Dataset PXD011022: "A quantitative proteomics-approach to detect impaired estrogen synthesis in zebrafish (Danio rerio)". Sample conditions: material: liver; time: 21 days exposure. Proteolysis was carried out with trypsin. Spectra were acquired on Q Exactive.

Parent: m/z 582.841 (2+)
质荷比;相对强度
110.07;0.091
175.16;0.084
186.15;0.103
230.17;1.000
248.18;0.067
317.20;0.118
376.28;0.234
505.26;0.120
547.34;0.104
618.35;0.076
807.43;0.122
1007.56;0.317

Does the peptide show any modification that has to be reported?
Yes, namely a TMT 6/10/11-plex tag on the N-terminus and a TMT 6/10/11-plex tag on K7.

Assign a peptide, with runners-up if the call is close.
(tmt)-SMGLGNK(tmt)
Match confidence: 98%

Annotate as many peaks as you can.
mz,ion
230.17,tag ion
376.28,y1
505.26,b3
317.20,b1
547.34,y3
618.35,b4

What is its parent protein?
Pyruvate carboxylase (pcxa, A0A0R4IFJ4), residues 882 to 888; number of other genes with the same peptide: 2.

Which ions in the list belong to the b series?
b1, b3 and b4.